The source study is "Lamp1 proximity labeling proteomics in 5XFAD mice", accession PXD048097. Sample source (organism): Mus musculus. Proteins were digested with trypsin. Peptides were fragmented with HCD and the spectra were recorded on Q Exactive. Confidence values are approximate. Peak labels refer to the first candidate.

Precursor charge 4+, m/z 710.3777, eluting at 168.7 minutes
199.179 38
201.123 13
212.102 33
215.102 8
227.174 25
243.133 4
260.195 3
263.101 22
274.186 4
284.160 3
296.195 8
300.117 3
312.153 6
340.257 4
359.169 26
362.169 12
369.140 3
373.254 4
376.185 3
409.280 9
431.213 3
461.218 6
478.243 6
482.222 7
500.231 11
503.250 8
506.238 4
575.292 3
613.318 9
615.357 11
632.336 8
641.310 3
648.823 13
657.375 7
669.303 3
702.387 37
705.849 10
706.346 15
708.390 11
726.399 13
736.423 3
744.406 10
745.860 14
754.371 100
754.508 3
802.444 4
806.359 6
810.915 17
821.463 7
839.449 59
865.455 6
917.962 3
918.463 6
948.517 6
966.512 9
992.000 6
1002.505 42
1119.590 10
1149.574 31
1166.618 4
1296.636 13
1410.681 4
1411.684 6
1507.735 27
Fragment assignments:
274.19 y2 +VR
373.25 y3 +V
615.36 y5 +NQ
702.39 y6 +S
839.45 y7 +H
1002.51 y8 +Y
1149.57 y9 +F
575.29 y9^2
1296.64 y10 +F
648.82 y10^2
1410.68 y11 +N
705.85 y11^2
1507.74 y12 +P
754.37 y12^2
503.25 y12^3
810.92 y13^2 +L
917.96 y15^2 +DV
227.17 b2 +LI
340.26 b3 +L
657.38 b6 +SET
744.41 b7 +S
1119.59 b10 +IFD
745.86 y12-NH3^2
409.28 b4-H2O
726.40 b7-H2O
199.18 a2
201.12 LS internal
212.10 PN internal
215.10 DV internal
263.10 FD internal
359.17 PNF internal
362.17 FDV internal
376.19 IFD internal
431.21 LSET internal
506.24 PNFF internal
669.30 PNFFY internal
806.36 PNFFYH internal
706.35 y11^2 isotope
918.46 y15^2 isotope
1411.68 y11 isotope
Assignment: LILSETSIFDVLPNFFYHSNQVVR (high, 99%)
Chemical formula: C133H200N32O37 | Calculated monoisotopic mass: 2837.4752 Da | Error: +2.3 ppm | Bonds covered: 17 of 23 | Measured neutral mass: 2837.482 Da